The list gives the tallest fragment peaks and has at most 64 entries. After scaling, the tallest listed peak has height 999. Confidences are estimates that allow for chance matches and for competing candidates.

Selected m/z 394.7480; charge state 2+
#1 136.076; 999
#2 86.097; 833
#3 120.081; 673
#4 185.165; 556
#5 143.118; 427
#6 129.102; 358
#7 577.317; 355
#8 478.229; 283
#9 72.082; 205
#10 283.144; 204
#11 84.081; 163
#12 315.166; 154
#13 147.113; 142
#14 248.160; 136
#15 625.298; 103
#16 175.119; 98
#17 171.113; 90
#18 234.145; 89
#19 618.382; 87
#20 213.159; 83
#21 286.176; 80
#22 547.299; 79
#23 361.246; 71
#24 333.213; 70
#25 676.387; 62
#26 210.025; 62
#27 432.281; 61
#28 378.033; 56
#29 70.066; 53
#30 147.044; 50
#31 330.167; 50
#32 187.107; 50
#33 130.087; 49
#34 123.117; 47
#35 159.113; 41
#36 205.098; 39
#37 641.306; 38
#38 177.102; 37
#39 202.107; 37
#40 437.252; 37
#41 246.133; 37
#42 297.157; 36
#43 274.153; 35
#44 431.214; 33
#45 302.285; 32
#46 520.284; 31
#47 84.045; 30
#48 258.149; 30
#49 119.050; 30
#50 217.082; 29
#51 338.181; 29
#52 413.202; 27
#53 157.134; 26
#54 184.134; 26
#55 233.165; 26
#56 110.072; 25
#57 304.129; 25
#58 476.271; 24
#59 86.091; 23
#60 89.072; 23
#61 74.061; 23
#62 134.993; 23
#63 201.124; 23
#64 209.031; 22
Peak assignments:
- 72.08: immonium V
- 84.08: immonium K-NH3
- 86.10: immonium L/I
- 129.10: y1-H2O
- 130.09: y1-NH3
- 143.12: a2
- 147.11: y1
- 171.11: b2
- 234.15: y2
- 286.18: internal SVV
- 333.21: y3
- 432.28: y4
- 618.38: y6
Putative peptide: GLSVVVSK - almost certain
Calculated monoisotopic mass: 787.4804 Da
From protein: Cytochrome f (petA, D1J7B1)
Residues: 240-247
Taxon: Ectocarpus siliculosus
Neutral mass: 787.481 Da

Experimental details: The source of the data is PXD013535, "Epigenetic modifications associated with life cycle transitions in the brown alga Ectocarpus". The sample was obtained from Ectocarpus siliculosus. The sample: strain: Ec32; material: histones from isolated nuclei; extract: acid-extracted histones, SDS-PAGE gel band, protease digest. enzyme=trypsin. Which instrument and fragmentation? Q Exactive HF-X and HCD.